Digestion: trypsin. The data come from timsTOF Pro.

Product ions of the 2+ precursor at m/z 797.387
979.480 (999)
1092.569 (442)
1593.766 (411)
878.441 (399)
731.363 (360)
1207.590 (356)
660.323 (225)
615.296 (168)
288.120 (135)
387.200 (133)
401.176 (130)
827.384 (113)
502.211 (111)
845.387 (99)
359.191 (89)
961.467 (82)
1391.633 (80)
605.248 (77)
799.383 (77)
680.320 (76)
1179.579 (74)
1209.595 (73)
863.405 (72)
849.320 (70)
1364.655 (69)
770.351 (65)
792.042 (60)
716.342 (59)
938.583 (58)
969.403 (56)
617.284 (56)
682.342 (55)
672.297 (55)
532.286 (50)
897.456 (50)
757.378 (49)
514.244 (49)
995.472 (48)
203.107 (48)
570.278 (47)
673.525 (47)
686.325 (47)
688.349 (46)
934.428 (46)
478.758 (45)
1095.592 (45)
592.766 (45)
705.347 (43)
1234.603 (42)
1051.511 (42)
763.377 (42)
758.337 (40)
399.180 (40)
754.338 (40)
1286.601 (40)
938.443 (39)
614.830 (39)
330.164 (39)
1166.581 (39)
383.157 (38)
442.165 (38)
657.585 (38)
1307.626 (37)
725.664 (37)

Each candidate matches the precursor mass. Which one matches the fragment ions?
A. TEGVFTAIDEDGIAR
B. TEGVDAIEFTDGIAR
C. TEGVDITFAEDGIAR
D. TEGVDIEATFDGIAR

C. Ion types: b and y; matched: 4 for A, 6 for B, 12 for C and 7 for D.

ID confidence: very high
Ion assignments: b3 288.120, internal DIT 330.164, b5 502.211, b6 615.296, y6 660.323, y13++ 682.342, a7 688.349, b7 716.342, y7 731.363, b8 863.405, y8 878.441, y9-H2O 961.467, y9 979.480, y10 1092.569, y11 1207.590, prec 1593.766